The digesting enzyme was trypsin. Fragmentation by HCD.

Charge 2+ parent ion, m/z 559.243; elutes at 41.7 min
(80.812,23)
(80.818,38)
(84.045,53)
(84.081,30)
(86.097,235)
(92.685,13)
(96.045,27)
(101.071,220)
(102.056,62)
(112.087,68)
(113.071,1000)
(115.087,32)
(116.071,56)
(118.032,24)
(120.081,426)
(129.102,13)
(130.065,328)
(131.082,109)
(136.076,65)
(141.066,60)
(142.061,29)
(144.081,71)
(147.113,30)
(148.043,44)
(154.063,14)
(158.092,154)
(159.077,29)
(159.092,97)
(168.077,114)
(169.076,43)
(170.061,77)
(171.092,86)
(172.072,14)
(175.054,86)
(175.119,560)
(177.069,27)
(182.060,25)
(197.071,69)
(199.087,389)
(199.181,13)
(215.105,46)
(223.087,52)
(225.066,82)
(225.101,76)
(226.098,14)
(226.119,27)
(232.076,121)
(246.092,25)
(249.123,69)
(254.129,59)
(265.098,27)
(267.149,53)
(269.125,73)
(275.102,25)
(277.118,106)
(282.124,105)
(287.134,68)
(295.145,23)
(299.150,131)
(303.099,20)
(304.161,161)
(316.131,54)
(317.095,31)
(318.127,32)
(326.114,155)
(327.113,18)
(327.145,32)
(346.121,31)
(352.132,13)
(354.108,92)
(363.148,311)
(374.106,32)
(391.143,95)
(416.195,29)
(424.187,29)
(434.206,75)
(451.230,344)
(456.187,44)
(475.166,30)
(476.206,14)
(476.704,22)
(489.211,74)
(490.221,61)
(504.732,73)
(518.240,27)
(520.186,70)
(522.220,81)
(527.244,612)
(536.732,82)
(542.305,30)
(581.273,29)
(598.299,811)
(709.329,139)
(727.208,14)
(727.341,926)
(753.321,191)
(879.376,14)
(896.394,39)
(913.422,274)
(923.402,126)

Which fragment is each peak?
y1 +R at 175.119, y2 +E at 304.161, y3 +F at 451.230, y4 +F at 598.299, y5 +E at 727.341, y6 +W at 913.422, b2 +(+57.02)-M(+15.99)W at 391.143, b3 +E at 520.186, y1-17 at 158.092, y2-17 at 287.134, y3-17 at 434.206, y4-17 at 581.273, y5-18 at 709.329, y6-17 at 896.394, b2-64 at 327.145, b3-64 at 456.187, a1 at 177.069, a2 at 363.148, parent-64^2 at 527.244, int(EF-28) at 249.123, int(FF-28) at 267.149, int(EF) at 277.118, int(FF) at 295.145, int(WE) at 316.131, int(EFF) at 424.187, E-18 immonium at 84.045, E immonium at 102.056, R-17 immonium at 112.087, F immonium at 120.081, W immonium at 159.092

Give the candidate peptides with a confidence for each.
(+57.02)-M(+15.99)WEFFER, probability 90%

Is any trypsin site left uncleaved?
None present.